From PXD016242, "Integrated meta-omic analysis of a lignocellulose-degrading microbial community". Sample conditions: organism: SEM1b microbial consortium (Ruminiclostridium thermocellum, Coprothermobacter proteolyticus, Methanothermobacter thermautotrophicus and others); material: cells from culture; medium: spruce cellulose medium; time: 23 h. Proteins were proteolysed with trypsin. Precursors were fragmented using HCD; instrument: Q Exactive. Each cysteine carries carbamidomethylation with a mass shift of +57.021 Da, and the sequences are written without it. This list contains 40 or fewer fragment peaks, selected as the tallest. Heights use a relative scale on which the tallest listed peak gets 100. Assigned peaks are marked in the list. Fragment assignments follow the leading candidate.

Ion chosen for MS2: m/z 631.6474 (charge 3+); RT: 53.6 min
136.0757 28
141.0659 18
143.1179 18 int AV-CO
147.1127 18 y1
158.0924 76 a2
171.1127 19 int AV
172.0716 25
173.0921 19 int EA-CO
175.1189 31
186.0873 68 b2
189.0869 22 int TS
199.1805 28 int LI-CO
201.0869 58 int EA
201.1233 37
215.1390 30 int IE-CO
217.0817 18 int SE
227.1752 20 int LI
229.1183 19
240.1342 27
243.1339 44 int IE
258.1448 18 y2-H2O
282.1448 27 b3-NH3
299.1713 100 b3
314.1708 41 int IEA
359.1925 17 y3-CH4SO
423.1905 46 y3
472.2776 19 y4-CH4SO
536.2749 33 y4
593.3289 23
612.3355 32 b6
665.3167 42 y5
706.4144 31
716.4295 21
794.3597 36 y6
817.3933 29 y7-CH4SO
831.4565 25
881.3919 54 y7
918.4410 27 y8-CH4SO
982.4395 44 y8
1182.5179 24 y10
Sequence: NALIEAVAETSEELM[Oxidation]EK
Confidence: confident, 99%
Chemical formula: C79H133N19O32S | Calculated monoisotopic mass: 1891.9085 Da | Precursor mass error: +6.3 ppm | Intensity explained: 78% | Bond coverage: 11 of 16